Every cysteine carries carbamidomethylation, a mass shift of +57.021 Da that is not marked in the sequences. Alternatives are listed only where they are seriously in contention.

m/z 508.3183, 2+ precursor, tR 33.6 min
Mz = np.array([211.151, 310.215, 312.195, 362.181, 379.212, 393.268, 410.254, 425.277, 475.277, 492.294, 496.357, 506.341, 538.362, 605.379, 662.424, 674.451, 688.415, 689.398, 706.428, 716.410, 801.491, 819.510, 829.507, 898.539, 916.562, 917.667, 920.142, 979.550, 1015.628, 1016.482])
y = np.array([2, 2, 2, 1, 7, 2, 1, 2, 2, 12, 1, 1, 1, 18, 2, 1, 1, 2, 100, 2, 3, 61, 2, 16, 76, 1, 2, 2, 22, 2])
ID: VPLTIIGFR
Confidence in the match: very high
Formula: C49H82N12O11
Precursor error: -0.5 ppm
Intensity explained: 90%
Backbone bonds with an ion: 6 of 8
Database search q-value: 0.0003
Labelled peaks: b3 310.215, internal PLT 312.195, y3-17 362.181, y3 379.212, y7^2+ 410.254, internal PLTI 425.277, y4 492.294, b5-18 506.341, internal PLTII 538.362, y5 605.379, y6-18 688.415, y6-17 689.398, y6 706.428, y7-18 801.491, y7 819.510, y8 916.562, p 1015.628

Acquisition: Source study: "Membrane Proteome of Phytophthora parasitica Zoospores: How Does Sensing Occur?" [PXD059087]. The sample under study is from Phytophthora nicotianae. Sample conditions: material: zoospore cell body membrane fraction; time: zoospore stage; medium: V8 liquid medium, then 2% water agar for 7 days, zoospores released in water; extract: membrane-enriched (Mem-PER), SDS-PAGE gel band in-gel tryptic digest. Protease used: trypsin. The peptides were measured on timsTOF Pro.